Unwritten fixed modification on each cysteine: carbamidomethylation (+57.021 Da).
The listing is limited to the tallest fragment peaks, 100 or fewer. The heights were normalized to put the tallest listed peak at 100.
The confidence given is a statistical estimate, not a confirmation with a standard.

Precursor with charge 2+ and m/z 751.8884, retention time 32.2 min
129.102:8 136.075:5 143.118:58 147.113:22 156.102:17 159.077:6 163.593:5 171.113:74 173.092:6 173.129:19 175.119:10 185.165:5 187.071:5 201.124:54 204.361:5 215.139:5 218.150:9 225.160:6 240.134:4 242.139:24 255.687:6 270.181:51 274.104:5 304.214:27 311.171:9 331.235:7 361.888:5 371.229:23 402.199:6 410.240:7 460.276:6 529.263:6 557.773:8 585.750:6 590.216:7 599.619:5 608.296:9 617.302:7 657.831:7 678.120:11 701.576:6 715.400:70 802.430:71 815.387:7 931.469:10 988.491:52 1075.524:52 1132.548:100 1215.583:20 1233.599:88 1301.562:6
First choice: GIVTGSGESPSAELAK
Conf.: high
Elemental formula: C63H107N17O25 | Calculated mass: 1501.7624 Da | Share of listed intensity explained: 80% | Backbone bonds with an ion: 12 of 15 | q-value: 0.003 | Observed mass: 1501.762 Da | Specificity: one end was not made by the enzyme | Order not shown by the fragments: G1-I2, P10-A12
Assignments: 1132.548: y12; 1233.599: y13; 171.113: b2; 802.430: y8; 715.400: y7; 143.118: a2; 201.124: y2-NH3; 1075.524: y11; 988.491: y10; 270.181: b3; 371.229: b4; 147.113: y1; 1215.583: y13-H2O; 931.469: y9; 608.296: y13-H2O 2+; 218.150: y2; 129.102: y1-H2O; 557.773: y12-H2O 2+; 617.302: y13 2+; 331.235: y3; 657.831: y14-H2O 2+; 410.240: b5-H2O; 159.077: int TG; 529.263: y11-H2O 2+; 460.276: y4; 187.071: int GE; 274.104: int SGE

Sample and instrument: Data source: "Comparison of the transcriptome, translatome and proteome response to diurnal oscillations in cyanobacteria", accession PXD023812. Sample origin: Synechocystis sp. PCC 6803 substr. GT-I. The sample: strain: PCC 6803 substrain GT-I; material: cells; medium: BG-11; setting: turbidostat photobioreactor, artificial day-night light regime, 7% CO2. The digestion used trypsin. Mass spectrometer Q Exactive HF, fragmentation HCD.